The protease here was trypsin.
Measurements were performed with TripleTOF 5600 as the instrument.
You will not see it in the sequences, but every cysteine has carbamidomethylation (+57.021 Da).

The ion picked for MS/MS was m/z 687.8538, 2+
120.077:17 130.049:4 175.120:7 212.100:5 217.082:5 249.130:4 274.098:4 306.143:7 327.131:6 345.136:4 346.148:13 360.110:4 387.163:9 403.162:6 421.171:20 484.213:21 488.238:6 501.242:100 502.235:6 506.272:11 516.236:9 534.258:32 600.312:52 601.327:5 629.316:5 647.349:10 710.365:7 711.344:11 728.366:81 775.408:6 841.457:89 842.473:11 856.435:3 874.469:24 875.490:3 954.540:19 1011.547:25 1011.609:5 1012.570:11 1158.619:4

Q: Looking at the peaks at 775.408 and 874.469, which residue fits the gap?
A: Subtraction gives 99.061, which matches the residue mass of valine (V) (99.068).

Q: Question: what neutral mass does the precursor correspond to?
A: 1373.693 Da, calculated as (m/z − 1.00728) × 2.

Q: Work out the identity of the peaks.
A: 175.120: y1 | 217.082: b2 | 306.143: int TFG | 327.131: int PND | 387.163: y3-NH3 | 403.162: b4-H2O | 421.171: b4 | 484.213: y4-NH3 | 501.242: y4 | 516.236: b5-H2O | 534.258: b5 | 600.312: y5 | 647.349: b6 | 710.365: y6-H2O | 711.344: y6-NH3 | 728.366: y6 | 775.408: b7 | 841.457: y7 | 874.469: b8 | 954.540: y8 | 1011.547: y9 | 1158.619: y10

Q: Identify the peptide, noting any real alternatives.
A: DTFGLIQVPNDR
Match probability: 0.99

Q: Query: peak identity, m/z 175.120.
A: It is y1 at m/z 175.120: the last residue (R), charge 1+.